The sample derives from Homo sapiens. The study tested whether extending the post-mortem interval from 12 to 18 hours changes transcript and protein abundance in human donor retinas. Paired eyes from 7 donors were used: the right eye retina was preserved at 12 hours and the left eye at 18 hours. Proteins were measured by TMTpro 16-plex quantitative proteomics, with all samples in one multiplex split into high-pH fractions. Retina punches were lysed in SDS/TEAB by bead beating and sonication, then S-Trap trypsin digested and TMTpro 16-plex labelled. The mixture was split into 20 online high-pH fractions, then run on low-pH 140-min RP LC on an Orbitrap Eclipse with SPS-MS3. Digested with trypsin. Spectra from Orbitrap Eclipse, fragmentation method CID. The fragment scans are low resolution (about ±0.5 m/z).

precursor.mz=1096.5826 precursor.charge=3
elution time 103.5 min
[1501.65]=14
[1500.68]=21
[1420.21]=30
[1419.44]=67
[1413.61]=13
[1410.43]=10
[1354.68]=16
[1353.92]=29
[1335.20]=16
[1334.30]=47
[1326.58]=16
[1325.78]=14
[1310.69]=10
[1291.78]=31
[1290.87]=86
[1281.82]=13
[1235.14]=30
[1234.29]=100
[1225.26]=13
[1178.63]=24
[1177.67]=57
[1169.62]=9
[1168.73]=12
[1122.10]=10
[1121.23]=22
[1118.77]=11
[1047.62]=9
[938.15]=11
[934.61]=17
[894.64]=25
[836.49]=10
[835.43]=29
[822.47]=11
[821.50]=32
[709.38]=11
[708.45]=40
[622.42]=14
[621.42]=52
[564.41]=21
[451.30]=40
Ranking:
#1 [+304.2071]-GTQLMN[+0.9840]GTSMSSPNAC[+57.0215]GGIALILSGLK[+304.2071], fairly high, 85%
#2 anything else, very low, 15%
Precursor error: +1.2 ppm | Protein match: Tripeptidyl-peptidase 2 (TPP2, P29144) | Order not fixed by the main ion series: G1-M5, N6-M10, P13-I19
Annotated peaks: y1 451.30, y2 564.41, y3 621.42, y3 M+1 622.42, y4 708.45, y4 M+1 709.38, y5 821.50, y5 M+1 822.47, b5 835.43, b5 M+1 836.49, y15++ 894.64, y6 934.61, y16++ 938.15, y7 1047.62, y8 1118.77, b20++ 1121.23, b21-H2O++ 1168.73, b21++ 1177.67, b22-H2O++ 1225.26, b22++ 1234.29, b23-H2O++ 1281.82, b23++ 1290.87, b10 1326.58, b24++ 1334.30, b25-H2O++ 1353.92, b26-H2O++ 1410.43, b11 1413.61, b26++ 1419.44, b12 1500.68, b12 M+1 1501.65